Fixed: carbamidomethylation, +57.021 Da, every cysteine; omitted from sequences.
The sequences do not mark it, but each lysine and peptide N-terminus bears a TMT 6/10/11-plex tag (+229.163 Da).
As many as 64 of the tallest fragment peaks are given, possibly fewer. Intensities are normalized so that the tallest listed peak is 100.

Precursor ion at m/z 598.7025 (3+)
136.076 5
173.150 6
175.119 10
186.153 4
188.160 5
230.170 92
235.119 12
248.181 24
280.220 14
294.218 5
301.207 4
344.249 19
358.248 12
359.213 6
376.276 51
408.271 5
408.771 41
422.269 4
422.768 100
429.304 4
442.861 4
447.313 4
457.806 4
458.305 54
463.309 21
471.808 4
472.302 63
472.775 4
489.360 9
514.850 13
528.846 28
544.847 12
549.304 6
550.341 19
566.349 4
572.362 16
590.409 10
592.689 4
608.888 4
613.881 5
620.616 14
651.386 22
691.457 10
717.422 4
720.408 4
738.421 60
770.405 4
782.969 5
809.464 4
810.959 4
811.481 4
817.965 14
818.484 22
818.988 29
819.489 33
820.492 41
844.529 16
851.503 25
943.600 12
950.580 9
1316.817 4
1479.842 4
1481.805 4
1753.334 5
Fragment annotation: 376.276 [y1 +K] | 463.309 [y2 +S] | 550.341 [y3 +S] | 651.386 [y4 +T] | 738.421 [y5 +S] | 851.503 [y6 +I] | 950.580 [y7 +V] | 294.218 [b1++ +K] | 358.248 [b2++ +Q] | 844.529 [b3 +E] | 422.768 [b3++] | 943.600 [b4 +V] | 472.302 [b4++] | 528.846 [b5++ +I] | 572.362 [b6++ +S] | 720.408 [y5-H2O] | 613.881 [b7-H2O++] | 230.170 [intact tag]
Best candidate: KQEVISTSSK
Reliability: 0.99
Alternative assignments: none
Source protein: Small ribosomal subunit protein RACK1 (RACK1, P63244)
Protein positions: 271-280
Observed mass: 1793.086 Da
Termini: one end was not made by the enzyme
Order not shown by the fragments: none

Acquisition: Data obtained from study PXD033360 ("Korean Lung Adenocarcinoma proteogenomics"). The sample analysed here came from Homo sapiens. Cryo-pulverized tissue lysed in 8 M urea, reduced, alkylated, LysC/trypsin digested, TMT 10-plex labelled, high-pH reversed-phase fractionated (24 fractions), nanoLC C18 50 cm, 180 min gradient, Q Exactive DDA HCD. The sample: material: lung tissue; clinical group: never-smoker lung adenocarcinoma without EGFR or ALK alteration; extract: tryptic peptides, high-pH reversed-phase fraction, global proteome; fraction: 12. The digest was prepared with trypsin. Instrument: Q Exactive; fragmentation: HCD.